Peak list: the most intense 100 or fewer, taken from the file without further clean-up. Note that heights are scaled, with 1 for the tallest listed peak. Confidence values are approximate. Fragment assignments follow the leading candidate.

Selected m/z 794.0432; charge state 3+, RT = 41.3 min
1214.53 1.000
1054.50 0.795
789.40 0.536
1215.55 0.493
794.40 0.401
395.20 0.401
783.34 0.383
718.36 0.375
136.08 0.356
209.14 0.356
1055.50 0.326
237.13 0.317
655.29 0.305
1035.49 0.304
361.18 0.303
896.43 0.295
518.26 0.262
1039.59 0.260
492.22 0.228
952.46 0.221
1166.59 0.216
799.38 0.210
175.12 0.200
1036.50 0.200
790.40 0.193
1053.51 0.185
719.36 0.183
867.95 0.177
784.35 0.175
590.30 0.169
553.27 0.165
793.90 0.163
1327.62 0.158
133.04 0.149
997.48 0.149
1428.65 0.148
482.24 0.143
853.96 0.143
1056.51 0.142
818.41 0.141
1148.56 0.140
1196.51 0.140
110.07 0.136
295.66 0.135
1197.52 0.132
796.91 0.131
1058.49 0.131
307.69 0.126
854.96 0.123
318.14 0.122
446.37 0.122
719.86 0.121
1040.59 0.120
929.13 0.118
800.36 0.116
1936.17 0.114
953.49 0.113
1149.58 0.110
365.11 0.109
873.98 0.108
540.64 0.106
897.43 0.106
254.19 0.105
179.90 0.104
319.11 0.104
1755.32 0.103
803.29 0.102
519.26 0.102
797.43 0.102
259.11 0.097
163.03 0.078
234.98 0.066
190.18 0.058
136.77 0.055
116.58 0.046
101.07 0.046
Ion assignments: y1 at 175.12; y3 at 361.18; y4 at 492.22; y5 at 655.29; y6 at 783.34; y7 at 896.43; y8 at 997.48; y9 at 1054.50; y10 at 1214.53; y11 at 1327.62; y12 at 1428.65; b2 at 237.13; b6 at 590.30; b6^2 at 295.66; b7 at 718.36; b8 at 789.40; b8^2 at 395.20; b9 at 952.46; b10 at 1053.51; b11 at 1166.59; y10-18 at 1196.51; b10-18 at 1035.49; b10-18^2 at 518.26; a2 at 209.14; internal C[Carbamidomethyl]GT at 319.11; internal PQGAQA at 553.27; immonium Q at 101.07; immonium H at 110.07; immonium C(cam) at 133.04; immonium Y at 136.08; b7+i at 719.36; y6+i at 784.35; b8+i at 790.40; y7+i at 897.43; b10-18+i at 1036.50; y9+i at 1055.50; y9+2i at 1056.51; y10-18+i at 1197.52
Candidate: HVPQGAQAYTIC[Carbamidomethyl]GTLQYMGER
How sure: very strong
Other contenders: nothing close
Modifications: carbamidomethylation on C12 | Chemical formula: C102H158N30O32S2 | Mass error: -0.9 ppm | Intensity explained: 66% | Backbone bonds with an ion: 15 of 20 | Precursor neutral mass: 2379.108 Da | Order taken from the database: H1-V2, P3-A6, G19-E20

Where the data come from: Sample conditions: run type: standard. How were the ions fragmented? By HCD. Origin: chemical peptide synthesis.